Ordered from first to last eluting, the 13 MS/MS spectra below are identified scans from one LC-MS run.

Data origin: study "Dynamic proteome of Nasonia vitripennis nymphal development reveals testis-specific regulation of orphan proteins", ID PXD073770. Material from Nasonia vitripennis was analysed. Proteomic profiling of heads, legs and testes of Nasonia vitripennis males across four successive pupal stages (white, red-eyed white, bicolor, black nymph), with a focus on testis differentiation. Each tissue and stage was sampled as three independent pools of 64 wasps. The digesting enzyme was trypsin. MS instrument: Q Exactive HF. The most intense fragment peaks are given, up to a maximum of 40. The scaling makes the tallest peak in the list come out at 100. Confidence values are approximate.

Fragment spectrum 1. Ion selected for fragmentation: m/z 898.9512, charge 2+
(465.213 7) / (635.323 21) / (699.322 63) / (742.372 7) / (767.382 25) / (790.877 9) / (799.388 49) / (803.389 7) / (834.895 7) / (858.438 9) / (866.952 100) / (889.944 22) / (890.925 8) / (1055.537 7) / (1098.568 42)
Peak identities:
y4	465.213
y6 +PH	699.322
y9 +KEV	1055.537
y14++	799.388
y15++ +A	834.895
b7	742.372
b10 +KEV	1098.568
y6-CH4SO	635.323
y14-CH4SO++	767.382
y14-NH3++	790.877
precursor-CH4SO++	866.952
precursor-H2O++	889.944
Best hit: KAPTTQDKEVPHNM(ox)GK
Confidence: very likely, 90%
Next best: none
Modifications: oxidation on M14
Molecular formula: C75H125N23O26S
Theoretical neutral mass: 1795.8887 Da

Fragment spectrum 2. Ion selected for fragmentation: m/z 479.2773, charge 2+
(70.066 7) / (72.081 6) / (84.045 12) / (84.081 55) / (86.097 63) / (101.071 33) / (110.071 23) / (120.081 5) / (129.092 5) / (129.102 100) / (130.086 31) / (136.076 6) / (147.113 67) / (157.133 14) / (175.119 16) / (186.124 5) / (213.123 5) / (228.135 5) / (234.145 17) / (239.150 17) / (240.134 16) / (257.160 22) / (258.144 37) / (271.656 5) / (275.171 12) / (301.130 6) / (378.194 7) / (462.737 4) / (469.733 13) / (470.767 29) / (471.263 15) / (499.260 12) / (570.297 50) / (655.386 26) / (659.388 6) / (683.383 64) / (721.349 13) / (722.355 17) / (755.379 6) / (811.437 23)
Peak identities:
y1 +K	147.113
y2 +Q	275.171
b4	499.260
b5 +A	570.297
b6 +I	683.383
b7 +Q	811.437
y1-H2O	129.102
y1-NH3	130.086
y2-H2O	257.160
y2-NH3	258.144
b2-NH3	239.150
a4	471.263
a6	655.386
precursor-NH3++	470.767
imm. V	72.081
imm. E-H2O	84.045
imm. K-NH3	84.081
imm. L/I	86.097
imm. Q	101.071
Best hit: VRNEAIQK
Confidence: near certain, 98%
Next best: none
Modifications: none
Molecular formula: C40H72N14O13
Theoretical neutral mass: 956.5403 Da

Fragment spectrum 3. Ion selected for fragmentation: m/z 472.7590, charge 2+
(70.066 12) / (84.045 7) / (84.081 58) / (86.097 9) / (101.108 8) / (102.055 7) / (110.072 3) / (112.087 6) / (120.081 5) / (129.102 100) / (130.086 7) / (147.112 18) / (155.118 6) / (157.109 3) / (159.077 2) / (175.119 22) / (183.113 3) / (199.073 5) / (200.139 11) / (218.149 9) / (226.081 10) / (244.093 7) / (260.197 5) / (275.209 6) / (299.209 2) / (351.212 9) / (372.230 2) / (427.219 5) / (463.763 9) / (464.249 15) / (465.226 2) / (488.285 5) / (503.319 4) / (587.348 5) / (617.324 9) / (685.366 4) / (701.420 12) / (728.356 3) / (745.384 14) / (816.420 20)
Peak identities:
y1 +R	175.119
y4 +ELA	488.285
y5 +E	617.324
y6 +Q	745.384
y7 +A	816.420
b2 +KA	200.139
y1-H2O	157.109
y6-NH3	728.356
b2-NH3	183.113
a1	101.108
precursor-NH3++	464.249
imm. E-H2O	84.045
imm. K-NH3	84.081
imm. L/I	86.097
imm. E	102.055
imm. R-NH3	112.087
Best hit: KAQEELAR
Confidence: very likely, 90%
Next best: none
Modifications: none
Molecular formula: C39H69N13O14
Theoretical neutral mass: 943.5087 Da

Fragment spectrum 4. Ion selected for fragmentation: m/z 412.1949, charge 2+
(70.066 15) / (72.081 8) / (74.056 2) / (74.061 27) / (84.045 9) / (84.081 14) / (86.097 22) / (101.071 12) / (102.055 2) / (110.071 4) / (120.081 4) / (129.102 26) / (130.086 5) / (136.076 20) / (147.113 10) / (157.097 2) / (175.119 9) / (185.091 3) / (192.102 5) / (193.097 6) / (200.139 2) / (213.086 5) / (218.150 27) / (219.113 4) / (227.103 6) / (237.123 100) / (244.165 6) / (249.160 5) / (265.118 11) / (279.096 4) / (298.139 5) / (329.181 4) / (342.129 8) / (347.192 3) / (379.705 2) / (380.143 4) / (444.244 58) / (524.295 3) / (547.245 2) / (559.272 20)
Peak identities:
y1 +K	147.113
y2 +A	218.150
y3 +E	347.192
y4 +P	444.244
y5 +D	559.272
b2 +TY	265.118
b3 +D	380.143
y1-H2O	129.102
y1-NH3	130.086
y2-H2O	200.139
y3-H2O	329.181
a1	74.061
a2	237.123
int DP-CO	185.091
int DP	213.086
int PE	227.103
int YD	279.096
int PEA	298.139
int DPE	342.129
imm. P	70.066
imm. E-H2O	84.045
imm. K-NH3	84.081
imm. E	102.055
imm. Y	136.076
Best hit: TYDPEAK
Confidence: near certain, 99%
Next best: none
Modifications: none
Molecular formula: C36H54N8O14
Theoretical neutral mass: 822.3759 Da

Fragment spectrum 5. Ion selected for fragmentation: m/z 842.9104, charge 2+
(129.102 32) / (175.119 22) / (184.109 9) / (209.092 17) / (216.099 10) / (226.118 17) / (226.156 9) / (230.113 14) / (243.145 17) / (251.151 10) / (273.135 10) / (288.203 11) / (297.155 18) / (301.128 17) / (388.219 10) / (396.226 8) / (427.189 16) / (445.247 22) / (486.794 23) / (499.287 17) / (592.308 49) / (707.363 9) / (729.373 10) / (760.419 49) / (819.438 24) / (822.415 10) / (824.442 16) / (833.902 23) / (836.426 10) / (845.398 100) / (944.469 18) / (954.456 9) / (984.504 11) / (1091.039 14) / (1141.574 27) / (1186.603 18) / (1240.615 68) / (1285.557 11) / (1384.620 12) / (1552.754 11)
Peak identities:
y8	845.398
y9 +V	944.469
y12 +PAQ	1240.615
b2 +QT	230.113
y1-H2O	129.102
b4-H2O	427.189
b8-H2O	822.415
precursor-H2O++	833.902
int QPA	297.155
int PAQV	396.226
Best hit: QTSQPAQVPGESAQEK
Confidence: very likely, 90%
Next best: none
Modifications: none
Molecular formula: C69H113N21O28
Theoretical neutral mass: 1683.8064 Da

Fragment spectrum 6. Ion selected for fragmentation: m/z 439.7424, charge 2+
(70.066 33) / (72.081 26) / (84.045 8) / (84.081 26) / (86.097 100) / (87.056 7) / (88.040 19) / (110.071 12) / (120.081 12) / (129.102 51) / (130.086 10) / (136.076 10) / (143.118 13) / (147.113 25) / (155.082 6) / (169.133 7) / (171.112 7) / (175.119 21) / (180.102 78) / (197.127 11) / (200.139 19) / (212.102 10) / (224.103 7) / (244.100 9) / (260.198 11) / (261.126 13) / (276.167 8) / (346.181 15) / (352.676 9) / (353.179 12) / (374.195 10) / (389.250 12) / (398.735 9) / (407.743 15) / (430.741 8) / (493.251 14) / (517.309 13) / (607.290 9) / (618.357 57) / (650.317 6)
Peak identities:
y1 +R	175.119
y2 +T	276.167
y3 +L	389.250
y4 +Q	517.309
y5 +T	618.357
b2 +LM(ox)	261.126
y6-H2O++	374.195
b2-CH4SO	197.127
precursor-CH4SO++	407.743
precursor-H2O++	430.741
imm. Q-NH3	84.045
imm. L/I	86.097
Best hit: LM(ox)TQLTR
Confidence: near certain, 99%
Next best: none
Modifications: oxidation on M2
Molecular formula: C36H67N11O12S
Theoretical neutral mass: 877.4691 Da

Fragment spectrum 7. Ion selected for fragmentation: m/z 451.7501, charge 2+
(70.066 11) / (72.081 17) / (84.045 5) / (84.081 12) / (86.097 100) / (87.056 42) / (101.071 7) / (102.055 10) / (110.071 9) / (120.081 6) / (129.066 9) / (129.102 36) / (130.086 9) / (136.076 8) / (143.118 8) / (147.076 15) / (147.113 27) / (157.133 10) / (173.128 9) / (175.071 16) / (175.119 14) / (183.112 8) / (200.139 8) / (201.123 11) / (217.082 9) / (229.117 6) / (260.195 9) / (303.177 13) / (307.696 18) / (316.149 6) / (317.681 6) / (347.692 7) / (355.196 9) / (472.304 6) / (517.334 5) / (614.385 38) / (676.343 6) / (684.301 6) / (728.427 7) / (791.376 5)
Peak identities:
y1 +K	147.113
y2 +I	260.195
y5 +ASV	517.334
y6 +P	614.385
y6++	307.696
y7 +N	728.427
b2 +SS	175.071
y1-H2O	129.102
y1-NH3	130.086
a2	147.076
int PASV	355.196
imm. P	70.066
imm. V	72.081
imm. K-NH3	84.081
imm. L/I	86.097
imm. N	87.056
Best hit: SSNPASVIK
Confidence: near certain, 99%
Next best: none
Modifications: none
Molecular formula: C38H67N11O14
Theoretical neutral mass: 901.4869 Da

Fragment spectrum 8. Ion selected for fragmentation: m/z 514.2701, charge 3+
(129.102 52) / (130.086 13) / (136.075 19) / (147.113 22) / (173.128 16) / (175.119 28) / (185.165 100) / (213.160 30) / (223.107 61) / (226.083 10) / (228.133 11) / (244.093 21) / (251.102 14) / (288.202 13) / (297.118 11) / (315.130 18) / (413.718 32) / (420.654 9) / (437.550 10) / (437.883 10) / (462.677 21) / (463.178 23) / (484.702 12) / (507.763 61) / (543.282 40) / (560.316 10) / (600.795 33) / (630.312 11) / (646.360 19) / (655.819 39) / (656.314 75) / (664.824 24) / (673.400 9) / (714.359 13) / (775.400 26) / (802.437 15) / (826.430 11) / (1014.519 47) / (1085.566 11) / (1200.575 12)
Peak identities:
y1 +K	147.113
y4 +RQE	560.316
y5 +I	673.400
y6 +E	802.437
y8 +PD	1014.519
y8++	507.763
y9 +A	1085.566
y9++	543.282
y10 +D	1200.575
y10++	600.795
y11++ +Q	664.824
y12++ +V	714.359
b2 +IV	213.160
y1-H2O	129.102
y1-NH3	130.086
y11-H2O++	655.819
y11-NH3++	656.314
a2	185.165
int VQ	228.133
int QD	244.093
int QDA	315.130
Best hit: IVQDAPDEIRQEK
Confidence: near certain, 99%
Next best: none
Modifications: none
Molecular formula: C65H109N19O24
Theoretical neutral mass: 1539.7893 Da

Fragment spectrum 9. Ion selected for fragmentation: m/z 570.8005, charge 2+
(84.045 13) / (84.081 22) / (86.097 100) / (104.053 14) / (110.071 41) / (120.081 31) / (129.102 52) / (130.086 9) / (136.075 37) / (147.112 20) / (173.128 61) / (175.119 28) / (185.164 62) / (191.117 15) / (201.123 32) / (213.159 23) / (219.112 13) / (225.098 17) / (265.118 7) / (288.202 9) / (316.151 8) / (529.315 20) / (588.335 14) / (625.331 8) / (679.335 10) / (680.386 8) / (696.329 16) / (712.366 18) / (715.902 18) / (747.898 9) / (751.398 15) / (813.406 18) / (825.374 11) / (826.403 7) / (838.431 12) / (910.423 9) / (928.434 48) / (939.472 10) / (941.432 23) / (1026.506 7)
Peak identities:
y1 +R	175.119
y5	625.331
y6 +S	712.366
y7 +T	813.406
y8 +D	928.434
b2 +VL	213.159
y8-H2O	910.423
a2	185.164
imm. L/I	86.097
imm. Y	136.075
Best hit: VLDTSSTYVR
Confidence: near certain, 99%
Next best: none
Modifications: none
Molecular formula: C49H81N13O18
Theoretical neutral mass: 1139.5823 Da

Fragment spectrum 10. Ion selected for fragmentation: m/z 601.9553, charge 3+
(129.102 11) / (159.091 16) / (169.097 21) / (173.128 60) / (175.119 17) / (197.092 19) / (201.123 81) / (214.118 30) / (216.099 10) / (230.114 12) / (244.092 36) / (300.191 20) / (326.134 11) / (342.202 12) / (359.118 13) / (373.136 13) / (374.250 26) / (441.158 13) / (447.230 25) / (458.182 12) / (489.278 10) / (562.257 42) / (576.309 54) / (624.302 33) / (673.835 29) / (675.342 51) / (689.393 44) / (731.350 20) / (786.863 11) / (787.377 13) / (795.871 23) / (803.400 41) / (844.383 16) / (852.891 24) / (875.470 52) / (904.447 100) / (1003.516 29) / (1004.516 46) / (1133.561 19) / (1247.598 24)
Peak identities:
y1 +R	175.119
y3 +KA	374.250
y4 +D	489.278
y5 +S	576.309
y6 +L	689.393
y7 +W	875.470
y8 +E	1004.516
y9 +E	1133.561
y10 +N	1247.598
y10++	624.302
y11++ +V	673.835
y12++ +D	731.350
y13++ +E	795.871
y14++ +N	852.891
b2 +VN	214.118
b4 +ED	458.182
y13-H2O++	786.863
y14-NH3++	844.383
b2-NH3	197.092
b3-NH3	326.134
b4-NH3	441.158
int NE-CO	216.099
int NE	244.092
int NED	359.118
int NEE	373.136
imm. W	159.091
Best hit: VNEDVNEEWLSDKAR
Confidence: near certain, 99%
Next best: none
Modifications: none
Molecular formula: C76H118N22O29
Theoretical neutral mass: 1802.8435 Da
Probably mixed in: SLVTQLDGNTR (2+), giving b2 201.123, b3 300.191, y4 447.230, y5 562.257, y6 675.342, y7 803.400, y8 904.447, y9 1003.516

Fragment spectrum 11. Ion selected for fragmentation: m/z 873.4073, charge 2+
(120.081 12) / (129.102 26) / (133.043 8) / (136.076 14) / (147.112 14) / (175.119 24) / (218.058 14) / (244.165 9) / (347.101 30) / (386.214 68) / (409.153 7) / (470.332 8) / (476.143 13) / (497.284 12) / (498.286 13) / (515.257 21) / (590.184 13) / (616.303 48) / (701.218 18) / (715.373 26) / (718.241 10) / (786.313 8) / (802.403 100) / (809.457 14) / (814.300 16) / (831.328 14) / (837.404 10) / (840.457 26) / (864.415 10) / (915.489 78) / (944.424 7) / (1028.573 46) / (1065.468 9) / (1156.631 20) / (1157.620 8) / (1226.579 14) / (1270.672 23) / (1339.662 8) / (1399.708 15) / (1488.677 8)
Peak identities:
y1 +R	175.119
y3 +PN	386.214
y4 +E	515.257
y5 +T	616.303
y6 +V	715.373
y7 +S	802.403
y8 +L	915.489
y9 +L	1028.573
y10 +Q	1156.631
y11 +N	1270.672
y12 +E	1399.708
b2 +C(cam)G	218.058
b3 +E	347.101
b4 +E	476.143
b5 +N	590.184
b6 +Q	718.241
b7 +L	831.328
b6-NH3	701.218
b7-NH3	814.300
a1	133.043
Best hit: C(cam)GEENQLLSVTEPNR
Confidence: near certain, 99%
Next best: none
Modifications: carbamidomethylation on C1
Molecular formula: C70H116N22O28S
Theoretical neutral mass: 1744.8050 Da

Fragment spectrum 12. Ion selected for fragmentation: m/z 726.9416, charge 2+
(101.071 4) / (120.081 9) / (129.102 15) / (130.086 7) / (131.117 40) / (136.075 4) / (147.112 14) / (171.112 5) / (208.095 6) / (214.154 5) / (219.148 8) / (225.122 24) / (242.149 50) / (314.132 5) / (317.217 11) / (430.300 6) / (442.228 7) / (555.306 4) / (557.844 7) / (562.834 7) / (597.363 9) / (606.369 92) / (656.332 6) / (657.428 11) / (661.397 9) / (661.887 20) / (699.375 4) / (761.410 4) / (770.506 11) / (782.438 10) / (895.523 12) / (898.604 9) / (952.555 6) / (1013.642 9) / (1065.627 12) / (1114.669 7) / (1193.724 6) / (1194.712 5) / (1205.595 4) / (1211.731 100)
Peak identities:
y1 +K	147.112
y3 +GL	317.217
y4 +L	430.300
y6 +NI	657.428
y7 +I	770.506
y8 +K	898.604
y10 +TD	1114.669
y10++	557.844
y11 +P	1211.731
y11++	606.369
b2 +IQ	242.149
y1-H2O	129.102
y1-NH3	130.086
y11-H2O	1193.724
y11-NH3	1194.712
y11-H2O++	597.363
y12-H2O++	661.397
y12-NH3++	661.887
b2-NH3	225.122
a2	214.154
int LG	171.112
int PTD	314.132
int PTDK	442.228
imm. Q	101.071
Best hit: IQPTDKINILGLK
Confidence: near certain, 99%
Next best: none
Modifications: none
Molecular formula: C66H117N17O19
Theoretical neutral mass: 1451.8712 Da

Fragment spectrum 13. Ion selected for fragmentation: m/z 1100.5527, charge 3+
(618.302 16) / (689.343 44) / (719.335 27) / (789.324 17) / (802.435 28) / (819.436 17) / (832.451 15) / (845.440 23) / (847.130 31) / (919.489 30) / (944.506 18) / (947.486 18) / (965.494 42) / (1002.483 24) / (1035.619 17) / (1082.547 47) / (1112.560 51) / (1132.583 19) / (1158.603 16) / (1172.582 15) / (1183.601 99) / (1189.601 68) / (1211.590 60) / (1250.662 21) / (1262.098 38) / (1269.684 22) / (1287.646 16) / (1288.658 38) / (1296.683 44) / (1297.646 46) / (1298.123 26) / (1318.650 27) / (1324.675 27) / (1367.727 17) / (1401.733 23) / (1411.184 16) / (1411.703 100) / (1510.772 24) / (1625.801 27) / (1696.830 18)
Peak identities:
y5	618.302
y6 +A	689.343
y7 +L	802.435
y8 +Y	965.494
y9 +F	1112.560
y10 +A	1183.601
y11 +I	1296.683
y12 +A	1367.727
b12	1318.650
b19++	1002.483
y8-H2O	947.486
b24-NH3++	1297.646
Best hit: ESGPIVYKDDTITLNDGNAIAFYLADDQLK
Confidence: very likely, 90%
Next best: none
Modifications: none
Molecular formula: C147H227N35O51
Theoretical neutral mass: 3298.6245 Da